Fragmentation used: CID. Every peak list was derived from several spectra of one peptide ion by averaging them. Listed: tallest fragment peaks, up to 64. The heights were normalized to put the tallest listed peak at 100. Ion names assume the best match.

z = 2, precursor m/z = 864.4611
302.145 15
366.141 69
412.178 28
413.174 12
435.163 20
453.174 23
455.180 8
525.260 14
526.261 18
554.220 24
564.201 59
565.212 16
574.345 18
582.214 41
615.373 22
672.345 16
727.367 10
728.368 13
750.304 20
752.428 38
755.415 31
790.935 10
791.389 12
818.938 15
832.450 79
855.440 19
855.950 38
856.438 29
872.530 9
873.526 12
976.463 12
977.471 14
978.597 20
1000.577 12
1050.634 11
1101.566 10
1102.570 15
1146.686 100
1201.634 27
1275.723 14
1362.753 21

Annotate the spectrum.
615.373  y5
752.428  y6
978.597  y8
1146.686  y10
1275.723  y11
1362.753  y12
755.415  y13^2+
790.935  y14^2+
366.141  b3
453.174  b4
582.214  b5
750.304  b7
976.463  b9
727.367  b13^2+
791.389  b14^2+
302.145  b3-CH4SO
435.163  b4-H2O
564.201  b5-H2O
554.220  a5
832.450  parent-CH4SO^2+
855.440  parent-H2O^2+
565.212  b5-H2O M+1
855.950  parent-H2O^2+ M+1
856.438  parent-H2O^2+ M+2
977.471  b9 M+1

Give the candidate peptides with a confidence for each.
M[Oxidation]AFSEPAILHNLLQK
Assignment confidence: very high

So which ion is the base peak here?
m/z 1146.686 is identified as y10, representing the last 10 residues (PAILHNLLQK), charge 1+.

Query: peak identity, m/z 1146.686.
The ion observed at m/z 1146.686 is y10. It represents the last 10 residues (PAILHNLLQK), charge 1+.

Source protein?
Uroporphyrinogen decarboxylase, chloroplastic (LES22, O81220), residues 216 to 230.

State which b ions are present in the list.
b3, b4, b5, b7, b9, b13 and b14.